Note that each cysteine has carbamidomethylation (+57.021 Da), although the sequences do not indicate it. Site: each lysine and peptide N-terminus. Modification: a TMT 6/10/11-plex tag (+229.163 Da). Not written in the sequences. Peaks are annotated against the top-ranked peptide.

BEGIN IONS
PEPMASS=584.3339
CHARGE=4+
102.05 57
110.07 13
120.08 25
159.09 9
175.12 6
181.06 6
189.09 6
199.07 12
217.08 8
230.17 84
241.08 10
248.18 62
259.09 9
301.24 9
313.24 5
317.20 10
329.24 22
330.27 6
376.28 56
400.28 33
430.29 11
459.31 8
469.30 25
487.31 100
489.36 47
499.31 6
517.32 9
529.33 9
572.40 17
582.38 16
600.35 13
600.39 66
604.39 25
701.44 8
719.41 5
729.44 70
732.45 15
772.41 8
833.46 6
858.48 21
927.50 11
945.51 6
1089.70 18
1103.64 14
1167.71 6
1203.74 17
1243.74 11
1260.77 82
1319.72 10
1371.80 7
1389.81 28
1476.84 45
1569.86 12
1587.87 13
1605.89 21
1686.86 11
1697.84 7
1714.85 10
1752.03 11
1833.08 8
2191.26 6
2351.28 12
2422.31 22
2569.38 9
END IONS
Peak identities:
ion	m/z
y1 +K	376.28
y2 +L	489.36
y3 +D	604.39
y4 +Q	732.45
y5 +K	1089.70
y6 +N	1203.74
y7 +G	1260.77
y8 +E	1389.81
y9 +S	1476.84
y10 +E	1605.89
b1 +V	329.24
b2 +A	400.28
b3 +S	487.31
b4 +L	600.39
b5 +E	729.44
b6 +E	858.48
b7 +S	945.51
y7-NH3	1243.74
y8-H2O	1371.80
y10-H2O	1587.87
b3-H2O	469.30
b4-H2O	582.38
b7-H2O	927.50
a1	301.24
a3	459.31
a4	572.40
a5	701.44
internal-ES-CO	189.09
internal-ES-H2O	199.07
internal-ES	217.08
internal-EE-H2O	241.08
internal-EE	259.09
internal-GNK	529.33
imm. E	102.05
intact tag	230.17
Candidate sequences:
1. VASLEESEGNKQDLK: 0.99
Elemental formula: C92[13C]12H175N22[15N]3O34; Theoretical neutral mass: 2333.3047 Da; Error: +0.8 ppm; Protein match: Cytoskeleton-associated protein 4 (CKAP4, Q07065); Position in protein: 273-287; Stretches of unproven order: none

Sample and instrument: Taxonomy: Homo sapiens. Experimental condition: material: esophageal biopsy; multiplexed: Barrett's esophagus, paired adjacent normal and non-Barrett's control biopsies. Peptides were generated by digestion with trypsin. Data were collected on Q Exactive HF-X. Multiply charged fragments may be listed at their singly charged m/z, since the data were charge-deconvoluted.